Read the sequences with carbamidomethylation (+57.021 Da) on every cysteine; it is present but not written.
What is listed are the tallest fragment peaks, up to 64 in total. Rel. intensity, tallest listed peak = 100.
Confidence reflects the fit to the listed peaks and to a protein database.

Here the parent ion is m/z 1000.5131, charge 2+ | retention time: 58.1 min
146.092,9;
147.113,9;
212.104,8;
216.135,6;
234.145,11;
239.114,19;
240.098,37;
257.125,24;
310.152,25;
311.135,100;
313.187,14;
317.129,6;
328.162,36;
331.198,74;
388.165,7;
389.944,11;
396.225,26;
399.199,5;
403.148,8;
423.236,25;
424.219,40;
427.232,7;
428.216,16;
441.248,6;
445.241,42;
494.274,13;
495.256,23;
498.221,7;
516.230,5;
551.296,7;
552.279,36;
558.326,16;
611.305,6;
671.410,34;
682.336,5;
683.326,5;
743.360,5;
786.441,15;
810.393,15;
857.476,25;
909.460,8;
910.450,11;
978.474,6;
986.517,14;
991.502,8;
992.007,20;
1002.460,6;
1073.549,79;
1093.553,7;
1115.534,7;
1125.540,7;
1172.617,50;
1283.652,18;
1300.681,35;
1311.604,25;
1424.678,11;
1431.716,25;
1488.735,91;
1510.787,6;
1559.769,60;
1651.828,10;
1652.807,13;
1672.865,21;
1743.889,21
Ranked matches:
  QQALAGMQVSEADLLNPSK, 0.99
Chemical formula: C84H142N24O30S
Theoretical neutral mass: 1999.0044 Da
Bonds covered: 17 of 18
Annotation: 147.113 [y1] | 212.104 [internal NP] | 216.135 [y2-H2O] | 234.145 [y2] | 239.114 [b2-H2O] | 240.098 [b2-NH3] | 257.125 [b2] | 310.152 [b3-H2O] | 311.135 [b3-NH3] | 313.187 [y3-H2O] | 317.129 [internal GMQ] | 328.162 [b3] | 331.198 [y3] | 388.165 [internal AGMQ] | 403.148 [internal SEAD] | 423.236 [b4-H2O] | 424.219 [b4-NH3] | 427.232 [y4-H2O] | 428.216 [y4-NH3] | 441.248 [b4] | 445.241 [y4] | 494.274 [b5-H2O] | 495.256 [b5-NH3] | 551.296 [b6-H2O] | 552.279 [b6-NH3] | 558.326 [y5] | 671.410 [y6] | 682.336 [b7-H2O] | 683.326 [b7-NH3] | 786.441 [y7] | 810.393 [b8-H2O] | 857.476 [y8] | 909.460 [b9-H2O] | 910.450 [b9-NH3] | 986.517 [y9] | 991.502 [precursor-H2O(2+)] | 992.007 [precursor-NH3(2+)] | 1073.549 [y10] | 1125.540 [b11-H2O] | 1172.617 [y11] | 1283.652 [y12-NH3] | 1300.681 [y12] | 1311.604 [b13-H2O] | 1424.678 [b14-H2O] | 1431.716 [y13] | 1488.735 [y14] | 1559.769 [y15] | 1651.828 [b16-H2O] | 1652.807 [b16-NH3] | 1672.865 [y16] | 1743.889 [y17]

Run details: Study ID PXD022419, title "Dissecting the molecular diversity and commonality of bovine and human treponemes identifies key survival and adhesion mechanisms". Sample conditions: organism: Treponema phagedenis; material: cell pellet. The digesting enzyme was trypsin. Tandem mass spectra were obtained on Q Exactive.